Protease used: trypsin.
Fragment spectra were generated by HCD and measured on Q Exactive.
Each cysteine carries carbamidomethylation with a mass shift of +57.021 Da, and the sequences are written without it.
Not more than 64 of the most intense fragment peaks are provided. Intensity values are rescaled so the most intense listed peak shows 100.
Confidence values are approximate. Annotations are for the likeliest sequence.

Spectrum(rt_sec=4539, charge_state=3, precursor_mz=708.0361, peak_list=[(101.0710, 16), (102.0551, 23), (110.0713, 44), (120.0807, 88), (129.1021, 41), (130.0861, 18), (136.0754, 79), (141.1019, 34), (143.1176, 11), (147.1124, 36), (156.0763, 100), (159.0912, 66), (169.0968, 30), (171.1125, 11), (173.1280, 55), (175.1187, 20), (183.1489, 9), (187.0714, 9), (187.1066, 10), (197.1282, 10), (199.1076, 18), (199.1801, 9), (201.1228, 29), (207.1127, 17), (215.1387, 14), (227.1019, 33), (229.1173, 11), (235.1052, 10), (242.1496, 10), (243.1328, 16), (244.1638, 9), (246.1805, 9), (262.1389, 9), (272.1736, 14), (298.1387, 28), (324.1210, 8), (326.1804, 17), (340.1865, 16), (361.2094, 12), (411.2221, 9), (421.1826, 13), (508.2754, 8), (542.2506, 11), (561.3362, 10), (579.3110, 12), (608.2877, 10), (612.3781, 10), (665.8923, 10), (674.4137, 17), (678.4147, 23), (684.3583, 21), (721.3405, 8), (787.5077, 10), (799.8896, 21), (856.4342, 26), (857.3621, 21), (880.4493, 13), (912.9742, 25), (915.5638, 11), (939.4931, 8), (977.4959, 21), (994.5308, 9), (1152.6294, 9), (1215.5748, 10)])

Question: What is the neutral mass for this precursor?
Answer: Using (m/z − 1.00728) × 3, the mass is 2121.086 Da.

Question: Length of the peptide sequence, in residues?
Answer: A total of 19 residues.

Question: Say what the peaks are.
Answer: 156.0763 y1 +H, 326.1804 y3 +GI, 542.2506 y5 +SE, 857.3621 y8 +GEE, 799.8896 y14²⁺, 856.4342 y15²⁺ +L, 912.9742 y16²⁺ +L, 977.4959 y17²⁺ +E, 169.0968 b2 +AP, 298.1387 b3 +E, 411.2221 b4 +L, 1152.6294 b10, 141.1019 a2, 340.1865 internal-PEL, 102.0551 imm(E), 110.0713 imm(H), 120.0807 imm(F)

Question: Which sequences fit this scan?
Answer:
#1 APELLFRPDLIGEESEGIH, probability 0.99

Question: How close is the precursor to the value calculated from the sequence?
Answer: The error is +5.8 ppm, given a calculated m/z of 708.0320.

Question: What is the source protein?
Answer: Alpha-centractin (ACTR1A, P61163), residues 258 to 276.

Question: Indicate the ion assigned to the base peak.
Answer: m/z 156.0763 corresponds to y1, i.e. the last residue (H), charge 1+.